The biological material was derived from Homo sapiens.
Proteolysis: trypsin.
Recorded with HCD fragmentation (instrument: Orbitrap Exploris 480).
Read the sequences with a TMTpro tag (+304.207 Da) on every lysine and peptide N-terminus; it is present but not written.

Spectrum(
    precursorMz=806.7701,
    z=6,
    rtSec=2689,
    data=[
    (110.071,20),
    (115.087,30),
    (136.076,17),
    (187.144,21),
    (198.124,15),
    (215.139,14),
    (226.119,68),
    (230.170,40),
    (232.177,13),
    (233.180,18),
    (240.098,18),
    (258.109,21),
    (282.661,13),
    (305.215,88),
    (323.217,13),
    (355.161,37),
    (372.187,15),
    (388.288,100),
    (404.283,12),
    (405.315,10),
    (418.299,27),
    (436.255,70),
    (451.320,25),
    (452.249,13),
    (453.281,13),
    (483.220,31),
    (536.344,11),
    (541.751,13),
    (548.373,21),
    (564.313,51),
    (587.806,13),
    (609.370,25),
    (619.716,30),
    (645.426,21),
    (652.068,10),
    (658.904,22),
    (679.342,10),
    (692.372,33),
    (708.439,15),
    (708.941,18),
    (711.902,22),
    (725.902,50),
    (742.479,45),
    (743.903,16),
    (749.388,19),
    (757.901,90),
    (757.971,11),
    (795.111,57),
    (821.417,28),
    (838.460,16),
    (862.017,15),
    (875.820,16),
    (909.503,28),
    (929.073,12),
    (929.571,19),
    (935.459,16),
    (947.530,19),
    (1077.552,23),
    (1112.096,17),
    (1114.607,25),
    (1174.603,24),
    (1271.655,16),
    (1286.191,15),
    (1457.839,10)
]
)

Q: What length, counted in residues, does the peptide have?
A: Length: 33 residues.

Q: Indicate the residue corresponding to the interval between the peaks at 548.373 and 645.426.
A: A residue mass of 97.053, that of proline (P), matches the observed gap of 97.053.

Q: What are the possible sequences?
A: MQQENM[Oxidation]KPQEQLTLEPYERDHAVVVGVYRPPPK
Probability correct: 99%
Alternative assignments: nothing close

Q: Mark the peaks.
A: 451.320 y1 | 548.373 y2 | 645.426 y3 | 323.217 y3 2+ | 742.479 y4 | 609.370 y8 2+ | 658.904 y9 2+ | 708.439 y10 2+ | 757.971 y11 2+ | 862.017 y13 2+ | 795.111 y18 3+ | 875.820 y20 3+ | 909.503 y21 3+ | 436.255 b1 | 564.313 b2 | 692.372 b3 | 821.417 b4 | 935.459 b5 | 757.901 b7 2+ | 749.388 b7-NH3 2+ | 355.161 internal PQE | 483.220 internal PQEQ | 110.071 Imm-H | 136.076 Imm-Y | 305.215 whole tag | 708.941 y10 2+ isotope